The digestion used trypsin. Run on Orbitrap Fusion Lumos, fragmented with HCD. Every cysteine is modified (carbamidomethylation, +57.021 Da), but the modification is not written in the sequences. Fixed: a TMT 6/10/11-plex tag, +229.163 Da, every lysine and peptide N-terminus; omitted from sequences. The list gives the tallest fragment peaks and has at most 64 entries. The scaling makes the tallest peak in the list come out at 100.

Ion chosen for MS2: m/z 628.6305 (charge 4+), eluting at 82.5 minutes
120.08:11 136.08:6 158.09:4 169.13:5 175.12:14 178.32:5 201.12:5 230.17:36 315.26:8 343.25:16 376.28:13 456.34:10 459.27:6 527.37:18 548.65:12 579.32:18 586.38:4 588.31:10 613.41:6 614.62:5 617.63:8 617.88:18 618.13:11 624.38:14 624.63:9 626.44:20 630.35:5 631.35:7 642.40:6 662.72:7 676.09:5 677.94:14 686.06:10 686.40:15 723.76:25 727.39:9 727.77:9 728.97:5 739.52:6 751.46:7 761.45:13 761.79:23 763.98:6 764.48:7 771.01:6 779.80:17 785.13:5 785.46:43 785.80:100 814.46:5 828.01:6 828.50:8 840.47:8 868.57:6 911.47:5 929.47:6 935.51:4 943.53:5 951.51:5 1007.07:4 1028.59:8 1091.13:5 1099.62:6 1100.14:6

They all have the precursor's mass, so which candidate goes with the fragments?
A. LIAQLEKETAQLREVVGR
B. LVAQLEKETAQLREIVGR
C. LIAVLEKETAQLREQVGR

Chosen: C (LIAVLEKETAQLREQVGR).

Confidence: almost certain
Assignments: y1 (175.12), y4 (459.27), y5 (588.31), y10²⁺ (579.32), y12³⁺ (548.65), y14²⁺ (943.53), y16²⁺ (1028.59), y16³⁺ (686.06), y17³⁺ (723.76), b1 (343.25), b2 (456.34), b3 (527.37), b4 (626.44), b5 (739.52), b6 (868.57), b7²⁺ (613.41), b8²⁺ (677.94), b10²⁺ (763.98), b11²⁺ (828.01), b15³⁺ (727.77), b17³⁺ (779.80), y1-NH3 (158.09), y6-NH3 (727.39), y7-NH3 (840.47), a1 (315.26), parent-NH3⁴⁺ (624.38), intact tag (230.17), parent-NH3⁴⁺ M+1 (624.63), y16³⁺ M+1 (686.40), b10²⁺ M+1 (764.48)